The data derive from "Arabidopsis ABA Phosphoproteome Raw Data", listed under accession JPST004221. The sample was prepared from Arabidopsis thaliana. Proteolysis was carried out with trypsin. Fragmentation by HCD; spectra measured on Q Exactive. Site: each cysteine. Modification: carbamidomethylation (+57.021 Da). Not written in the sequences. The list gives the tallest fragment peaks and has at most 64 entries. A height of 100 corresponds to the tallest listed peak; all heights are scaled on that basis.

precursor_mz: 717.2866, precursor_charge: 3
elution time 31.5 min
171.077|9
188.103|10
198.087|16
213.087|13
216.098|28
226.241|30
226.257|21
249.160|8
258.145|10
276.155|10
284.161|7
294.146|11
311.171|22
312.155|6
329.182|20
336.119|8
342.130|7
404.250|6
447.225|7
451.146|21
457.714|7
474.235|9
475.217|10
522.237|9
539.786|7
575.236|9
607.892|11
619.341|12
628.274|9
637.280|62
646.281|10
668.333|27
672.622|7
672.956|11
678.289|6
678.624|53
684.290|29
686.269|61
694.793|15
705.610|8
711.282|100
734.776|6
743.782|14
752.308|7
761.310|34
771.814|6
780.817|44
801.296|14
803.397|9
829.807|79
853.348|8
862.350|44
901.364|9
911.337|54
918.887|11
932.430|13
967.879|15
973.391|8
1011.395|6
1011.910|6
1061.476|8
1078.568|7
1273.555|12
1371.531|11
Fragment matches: a2 at 188.103, b2-H2O at 198.087, int DP at 213.087, b2 at 216.098, y2-H2O at 258.145, y2 at 276.155, b3-H2O at 311.171, b3-NH3 at 312.155, b3 at 329.182, int YGD at 336.119, int PDE at 342.130, y3 at 404.250, int YGDD at 451.146, b4-H2O at 474.235, b4-NH3 at 475.217, y16 3+ at 607.892, y6 at 619.341, y12-H3PO4 2+ at 637.280, b6-H2O at 646.281, y12 2+ at 686.269, y13-H3PO4 2+ at 694.793, parent-H2O 3+ at 711.282, y13-H2O 2+ at 734.776, y13 2+ at 743.782, y14-H3PO4 2+ at 752.308, b7-H2O at 761.310, y15-H3PO4 2+ at 780.817, y14 2+ at 801.296, y15 2+ at 829.807, y16-H3PO4 2+ at 862.350, y8 at 901.364, y16 2+ at 911.337, y17-H3PO4 2+ at 918.887, y9-H3PO4 at 932.430, y17 2+ at 967.879, b9-H2O at 973.391, y18 2+ at 1011.395, y10-H3PO4 at 1061.476, y12-H3PO4 at 1273.555, y12 at 1371.531
Ranking:
1) QSIYGDDPDEES(+79.97)DSGAKEK (0.98)
Modified residues: phosphorylation on S12 | Mass error: +0.3 ppm | Bonds covered: 11 of 18 | Species: Arabidopsis thaliana | Order not fixed by the main ion series: P8-E11, S12-D13, S14-A16, E18-K19